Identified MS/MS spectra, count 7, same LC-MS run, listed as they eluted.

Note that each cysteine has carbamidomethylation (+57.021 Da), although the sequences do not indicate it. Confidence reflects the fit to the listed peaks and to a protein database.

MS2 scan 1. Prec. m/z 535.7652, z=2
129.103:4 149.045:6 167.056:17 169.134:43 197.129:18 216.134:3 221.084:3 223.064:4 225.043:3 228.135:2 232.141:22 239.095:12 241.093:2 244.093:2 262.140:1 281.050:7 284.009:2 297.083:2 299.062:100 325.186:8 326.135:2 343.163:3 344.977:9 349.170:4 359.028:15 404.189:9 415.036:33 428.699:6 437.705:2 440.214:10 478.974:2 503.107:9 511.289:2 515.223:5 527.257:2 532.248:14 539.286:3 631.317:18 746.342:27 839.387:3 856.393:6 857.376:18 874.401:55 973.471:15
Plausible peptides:
  PVQDVQGDGR | firm
Calculated monoisotopic mass: 1069.5152 Da
Backbone bonds with an ion: 7 of 9
Ion assignments:
* 232.141 = y(2)
* 404.189 = y(4)
* 532.248 = y(5)
* 631.317 = y(6)
* 746.342 = y(7)
* 874.401 = y(8)
* 437.705 = y(8)^2+
* 973.471 = y(9)
* 197.129 = b(2)
* 325.186 = b(3)
* 440.214 = b(4)
* 539.286 = b(5)
* 839.387 = b(8)
* 515.223 = y(5)-NH3
* 856.393 = y(8)-H2O
* 857.376 = y(8)-NH3
* 428.699 = y(8)-H2O^2+
* 169.134 = a(2)
* 511.289 = a(5)
* 527.257 = p-NH3^2+
* 228.135 = internal VQ
* 244.093 = internal QD
* 343.163 = internal VQD

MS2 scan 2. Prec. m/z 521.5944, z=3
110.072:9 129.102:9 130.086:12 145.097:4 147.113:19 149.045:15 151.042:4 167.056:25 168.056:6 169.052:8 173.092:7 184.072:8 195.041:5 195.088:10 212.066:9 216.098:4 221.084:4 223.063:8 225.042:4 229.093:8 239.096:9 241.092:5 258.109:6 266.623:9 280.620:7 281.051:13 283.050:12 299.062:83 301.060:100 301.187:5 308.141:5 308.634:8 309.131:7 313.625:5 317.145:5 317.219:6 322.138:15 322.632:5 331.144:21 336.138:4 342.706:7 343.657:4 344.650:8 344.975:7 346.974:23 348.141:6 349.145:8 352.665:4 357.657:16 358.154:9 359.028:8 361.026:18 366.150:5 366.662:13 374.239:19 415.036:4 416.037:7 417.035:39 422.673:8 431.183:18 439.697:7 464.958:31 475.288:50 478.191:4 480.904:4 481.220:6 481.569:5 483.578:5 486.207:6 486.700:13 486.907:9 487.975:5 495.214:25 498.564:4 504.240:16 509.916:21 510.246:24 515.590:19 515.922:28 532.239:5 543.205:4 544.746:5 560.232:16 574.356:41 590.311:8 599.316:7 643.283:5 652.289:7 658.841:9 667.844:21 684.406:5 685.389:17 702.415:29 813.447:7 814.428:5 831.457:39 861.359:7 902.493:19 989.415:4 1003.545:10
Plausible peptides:
  NNHGHTAEQVTGGIK | firm
Calculated monoisotopic mass: 1561.7597 Da
Backbone bonds with an ion: 13 of 14
Ion assignments:
* 147.113 = y(1)
* 317.219 = y(3)
* 374.239 = y(4)
* 475.288 = y(5)
* 574.356 = y(6)
* 702.415 = y(7)
* 831.457 = y(8)
* 902.493 = y(9)
* 1003.545 = y(10)
* 599.316 = y(12)^2+
* 667.844 = y(13)^2+
* 483.578 = y(14)^3+
* 229.093 = b(2)
* 366.150 = b(3)
* 560.232 = b(5)
* 280.620 = b(5)^2+
* 331.144 = b(6)^2+
* 366.662 = b(7)^2+
* 861.359 = b(8)
* 431.183 = b(8)^2+
* 989.415 = b(9)
* 495.214 = b(9)^2+
* 544.746 = b(10)^2+
* 652.289 = b(13)^2+
* 129.102 = y(1)-H2O
* 130.086 = y(1)-NH3
* 684.406 = y(7)-H2O
* 685.389 = y(7)-NH3
* 342.706 = y(7)-H2O^2+
* 813.447 = y(8)-H2O
* 814.428 = y(8)-NH3
* 590.311 = y(12)-H2O^2+
* 658.841 = y(13)-H2O^2+
* 212.066 = b(2)-NH3
* 348.141 = b(3)-H2O
* 543.205 = b(5)-NH3
* 322.138 = b(6)-H2O^2+
* 322.632 = b(6)-NH3^2+
* 357.657 = b(7)-H2O^2+
* 422.673 = b(8)-NH3^2+
* 486.207 = b(9)-H2O^2+
* 486.700 = b(9)-NH3^2+
* 643.283 = b(13)-H2O^2+
* 532.239 = a(5)
* 515.590 = p-H2O^3+
* 515.922 = p-NH3^3+
* 145.097 = internal TA-CO
* 173.092 = internal TA
* 195.088 = internal HG
* 216.098 = internal TGG
* 258.109 = internal EQ
* 309.131 = internal NHG
* 110.072 = immonium H

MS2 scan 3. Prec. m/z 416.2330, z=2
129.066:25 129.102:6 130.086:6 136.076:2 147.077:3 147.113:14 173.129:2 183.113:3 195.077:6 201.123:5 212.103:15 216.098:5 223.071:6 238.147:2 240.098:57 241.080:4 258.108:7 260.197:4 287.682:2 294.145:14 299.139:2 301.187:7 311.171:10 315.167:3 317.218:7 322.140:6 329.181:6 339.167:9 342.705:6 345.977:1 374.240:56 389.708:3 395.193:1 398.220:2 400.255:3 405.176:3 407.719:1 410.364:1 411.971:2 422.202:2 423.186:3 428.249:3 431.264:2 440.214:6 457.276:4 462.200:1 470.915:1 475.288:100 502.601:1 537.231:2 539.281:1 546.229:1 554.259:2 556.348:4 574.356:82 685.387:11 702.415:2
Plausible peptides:
  EQVTGGIK | firm
Calculated monoisotopic mass: 830.4498 Da
Backbone bonds with an ion: 7 of 7
Ion assignments:
* 147.113 = y(1)
* 260.197 = y(2)
* 317.218 = y(3)
* 374.240 = y(4)
* 475.288 = y(5)
* 238.147 = y(5)^2+
* 574.356 = y(6)
* 287.682 = y(6)^2+
* 702.415 = y(7)
* 258.108 = b(2)
* 129.102 = y(1)-H2O
* 130.086 = y(1)-NH3
* 457.276 = y(5)-H2O
* 556.348 = y(6)-H2O
* 685.387 = y(7)-NH3
* 342.705 = y(7)-H2O^2+
* 240.098 = b(2)-H2O
* 241.080 = b(2)-NH3
* 339.167 = b(3)-H2O
* 440.214 = b(4)-H2O
* 554.259 = b(6)-H2O
* 329.181 = a(3)
* 407.719 = p-NH3^2+
* 173.129 = internal VT-CO
* 183.113 = internal VT-H2O
* 201.123 = internal VT
* 216.098 = internal TGG
* 315.167 = internal VTGG

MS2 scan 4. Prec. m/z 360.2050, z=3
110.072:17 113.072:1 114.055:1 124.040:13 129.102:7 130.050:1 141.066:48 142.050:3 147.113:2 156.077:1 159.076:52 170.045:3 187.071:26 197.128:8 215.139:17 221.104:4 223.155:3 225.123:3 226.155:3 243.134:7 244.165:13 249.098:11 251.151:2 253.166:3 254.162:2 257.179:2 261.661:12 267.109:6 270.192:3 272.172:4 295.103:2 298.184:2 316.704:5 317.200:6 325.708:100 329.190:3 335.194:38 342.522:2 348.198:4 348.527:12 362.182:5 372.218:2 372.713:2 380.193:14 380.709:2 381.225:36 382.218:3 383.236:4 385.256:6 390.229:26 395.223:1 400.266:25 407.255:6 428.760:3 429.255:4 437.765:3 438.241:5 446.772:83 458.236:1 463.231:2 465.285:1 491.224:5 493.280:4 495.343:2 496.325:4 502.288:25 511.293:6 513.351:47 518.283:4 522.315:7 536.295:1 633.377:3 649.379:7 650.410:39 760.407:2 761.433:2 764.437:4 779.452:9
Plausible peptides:
  GELEHIRPK | firm
Calculated monoisotopic mass: 1077.5931 Da
Backbone bonds with an ion: 8 of 8
Ion assignments:
* 147.113 = y(1)
* 244.165 = y(2)
* 400.266 = y(3)
* 513.351 = y(4)
* 257.179 = y(4)^2+
* 650.410 = y(5)
* 325.708 = y(5)^2+
* 779.452 = y(6)
* 390.229 = y(6)^2+
* 446.772 = y(7)^2+
* 298.184 = y(7)^3+
* 511.293 = y(8)^2+
* 187.071 = b(2)
* 129.102 = y(1)-H2O
* 226.155 = y(2)-H2O
* 383.236 = y(3)-NH3
* 495.343 = y(4)-H2O
* 496.325 = y(4)-NH3
* 633.377 = y(5)-NH3
* 381.225 = y(6)-H2O^2+
* 437.765 = y(7)-H2O^2+
* 502.288 = y(8)-H2O^2+
* 458.236 = b(8)-NH3^2+
* 159.076 = a(2)
* 215.139 = internal EL-CO
* 223.155 = internal HI-CO
* 225.123 = internal EL-H2O
* 243.134 = internal EL
* 249.098 = internal EH-H2O
* 251.151 = internal HI
* 254.162 = internal RP
* 267.109 = internal EH
* 270.192 = internal IR
* 362.182 = internal LEH-H2O
* 380.193 = internal LEH
* 493.280 = internal LEHI
* 536.295 = internal EHIR
* 110.072 = immonium H

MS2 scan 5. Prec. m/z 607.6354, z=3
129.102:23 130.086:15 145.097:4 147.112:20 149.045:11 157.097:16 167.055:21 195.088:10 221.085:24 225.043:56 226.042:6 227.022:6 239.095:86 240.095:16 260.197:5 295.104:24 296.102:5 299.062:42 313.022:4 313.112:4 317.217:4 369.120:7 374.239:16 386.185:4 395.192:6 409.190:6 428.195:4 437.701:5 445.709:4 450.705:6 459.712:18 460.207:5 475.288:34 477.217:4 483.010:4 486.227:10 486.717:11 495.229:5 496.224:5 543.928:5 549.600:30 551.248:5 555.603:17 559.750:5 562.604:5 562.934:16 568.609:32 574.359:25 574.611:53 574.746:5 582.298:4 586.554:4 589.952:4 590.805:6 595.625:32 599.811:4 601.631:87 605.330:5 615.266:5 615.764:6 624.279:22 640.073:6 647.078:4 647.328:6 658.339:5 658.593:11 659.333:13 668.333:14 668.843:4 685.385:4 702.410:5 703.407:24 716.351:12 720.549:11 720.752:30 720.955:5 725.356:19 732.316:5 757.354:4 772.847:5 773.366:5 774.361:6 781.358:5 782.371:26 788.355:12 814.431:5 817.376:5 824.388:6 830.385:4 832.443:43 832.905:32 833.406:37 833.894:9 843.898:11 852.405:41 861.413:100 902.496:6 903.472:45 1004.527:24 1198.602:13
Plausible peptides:
  VGTNNHGHTAEQ(deam)VTGGIK | firm
Calculated monoisotopic mass: 1819.8813 Da
Backbone bonds with an ion: 16 of 17
Ion assignments:
* 147.112 = y(1)
* 260.197 = y(2)
* 317.217 = y(3)
* 374.239 = y(4)
* 475.288 = y(5)
* 574.359 = y(6)
* 703.407 = y(7)
* 832.443 = y(8)
* 903.472 = y(9)
* 1004.527 = y(10)
* 1198.602 = y(12)
* 599.811 = y(12)^2+
* 668.333 = y(13)^2+
* 725.356 = y(14)^2+
* 782.371 = y(15)^2+
* 832.905 = y(16)^2+
* 555.603 = y(16)^3+
* 861.413 = y(17)^2+
* 574.611 = y(17)^3+
* 157.097 = b(2)
* 486.227 = b(5)
* 817.376 = b(8)
* 409.190 = b(8)^2+
* 459.712 = b(9)^2+
* 495.229 = b(10)^2+
* 559.750 = b(11)^2+
* 624.279 = b(12)^2+
* 781.358 = b(16)^2+
* 130.086 = y(1)-NH3
* 685.385 = y(7)-H2O
* 814.431 = y(8)-H2O
* 590.805 = y(12)-H2O^2+
* 659.333 = y(13)-H2O^2+
* 716.351 = y(14)-H2O^2+
* 773.366 = y(15)-H2O^2+
* 824.388 = y(16)-NH3^2+
* 852.405 = y(17)-H2O^2+
* 450.705 = b(9)-H2O^2+
* 486.717 = b(10)-NH3^2+
* 551.248 = b(11)-NH3^2+
* 615.266 = b(12)-H2O^2+
* 615.764 = b(12)-NH3^2+
* 772.847 = b(16)-NH3^2+
* 129.102 = a(2)
* 601.631 = p-H2O^3+
* 195.088 = internal HG
* 833.406 = y(16)^2+ isotope

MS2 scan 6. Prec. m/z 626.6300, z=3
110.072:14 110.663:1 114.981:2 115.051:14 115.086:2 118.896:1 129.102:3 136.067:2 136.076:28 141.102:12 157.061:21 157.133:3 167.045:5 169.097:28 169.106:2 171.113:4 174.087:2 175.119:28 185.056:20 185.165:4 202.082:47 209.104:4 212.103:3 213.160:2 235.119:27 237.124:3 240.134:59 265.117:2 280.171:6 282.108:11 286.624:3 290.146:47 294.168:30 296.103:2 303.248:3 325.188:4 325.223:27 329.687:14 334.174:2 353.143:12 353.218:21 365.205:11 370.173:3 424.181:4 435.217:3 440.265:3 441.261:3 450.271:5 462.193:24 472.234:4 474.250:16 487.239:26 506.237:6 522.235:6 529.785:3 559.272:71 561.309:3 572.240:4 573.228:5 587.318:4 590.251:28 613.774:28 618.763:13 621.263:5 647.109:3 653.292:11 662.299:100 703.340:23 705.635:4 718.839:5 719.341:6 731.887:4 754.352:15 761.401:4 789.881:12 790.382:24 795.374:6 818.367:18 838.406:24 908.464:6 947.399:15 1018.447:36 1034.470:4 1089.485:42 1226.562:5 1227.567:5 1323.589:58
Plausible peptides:
  SNPAAIPHAAEDIQGDDR via the M+1 peak | good
Calculated monoisotopic mass: 1875.8711 Da
Backbone bonds with an ion: 15 of 17
Ion assignments:
* 175.119 = y(1)
* 290.146 = y(2)
* 462.193 = y(4)
* 590.251 = y(5)
* 703.340 = y(6)
* 818.367 = y(7)
* 947.399 = y(8)
* 1018.447 = y(9)
* 1089.485 = y(10)
* 1226.562 = y(11)
* 613.774 = y(11)^2+
* 1323.589 = y(12)
* 662.299 = y(12)^2+
* 718.839 = y(13)^2+
* 754.352 = y(14)^2+
* 789.881 = y(15)^2+
* 838.406 = y(16)^2+
* 559.272 = y(16)^3+
* 202.082 = b(2)
* 370.173 = b(4)
* 572.240 = y(5)-H2O
* 573.228 = y(5)-NH3
* 286.624 = y(5)-H2O^2+
* 653.292 = y(12)-H2O^2+
* 185.056 = b(2)-NH3
* 282.108 = b(3)-NH3
* 353.143 = b(4)-NH3
* 424.181 = b(5)-NH3
* 174.087 = a(2)
* 141.102 = internal PA-CO
* 169.097 = internal PA
* 209.104 = internal HA
* 212.103 = internal NP
* 235.119 = internal PH
* 240.134 = internal PAA
* 353.218 = internal PAAI
* 450.271 = internal PAAIP
* 506.237 = internal PHAAE
* 621.263 = internal PHAAED
* 110.072 = immonium H
* 719.341 = y(13)^2+ isotope
* 790.382 = y(15)^2+ isotope
* 1227.567 = y(11) isotope

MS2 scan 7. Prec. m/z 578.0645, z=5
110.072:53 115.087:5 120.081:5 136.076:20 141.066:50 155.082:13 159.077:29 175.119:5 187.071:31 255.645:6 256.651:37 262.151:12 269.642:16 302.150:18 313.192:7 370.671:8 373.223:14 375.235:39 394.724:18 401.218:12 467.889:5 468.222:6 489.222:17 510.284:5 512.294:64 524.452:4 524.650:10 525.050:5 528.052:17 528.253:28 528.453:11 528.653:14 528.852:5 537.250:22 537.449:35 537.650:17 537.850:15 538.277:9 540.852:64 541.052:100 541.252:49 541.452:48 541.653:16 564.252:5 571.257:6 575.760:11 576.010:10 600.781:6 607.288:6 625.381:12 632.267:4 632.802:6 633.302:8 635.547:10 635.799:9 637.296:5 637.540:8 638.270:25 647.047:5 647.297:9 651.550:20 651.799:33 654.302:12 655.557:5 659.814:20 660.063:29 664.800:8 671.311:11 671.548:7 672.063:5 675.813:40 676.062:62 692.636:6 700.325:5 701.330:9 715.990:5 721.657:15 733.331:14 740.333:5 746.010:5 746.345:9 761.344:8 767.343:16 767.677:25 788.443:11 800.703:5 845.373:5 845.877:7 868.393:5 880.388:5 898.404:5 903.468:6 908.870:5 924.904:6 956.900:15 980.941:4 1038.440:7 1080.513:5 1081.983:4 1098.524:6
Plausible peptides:
  ADPGFVHSDGTISHHDM(ox)YDYLHLSR | firm
Calculated monoisotopic mass: 2885.2827 Da
Backbone bonds with an ion: 16 of 24
Ion assignments:
* 175.119 = y(1)
* 262.151 = y(2)
* 375.235 = y(3)
* 512.294 = y(4)
* 256.651 = y(4)^2+
* 625.381 = y(5)
* 313.192 = y(5)^2+
* 788.443 = y(6)
* 394.724 = y(6)^2+
* 903.468 = y(7)
* 607.288 = y(9)^2+
* 664.800 = y(10)^2+
* 733.331 = y(11)^2+
* 489.222 = y(11)^3+
* 845.373 = y(13)^2+
* 654.302 = y(16)^3+
* 1081.983 = y(18)^2+
* 721.657 = y(18)^3+
* 767.343 = y(19)^3+
* 868.393 = y(22)^3+
* 540.852 = y(23)^5+
* 187.071 = b(2)
* 632.802 = y(10)-CH4SO^2+
* 701.330 = y(11)-CH4SO^2+
* 159.077 = a(2)
* 302.150 = internal PGF
* 401.218 = internal PGFV
* 538.277 = internal PGFVH
* 110.072 = immonium H
* 120.081 = immonium F
* 136.076 = immonium Y
* 541.052 = y(23)^5+ isotope
* 541.252 = y(23)^5+ 2nd isotope
* 541.452 = y(23)^5+ 3rd isotope
* 633.302 = y(10)-CH4SO^2+ isotope
* 767.677 = y(19)^3+ isotope
* 845.877 = y(13)^2+ isotope

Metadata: The sample was obtained from Homo sapiens. The fragmentation method was HCD.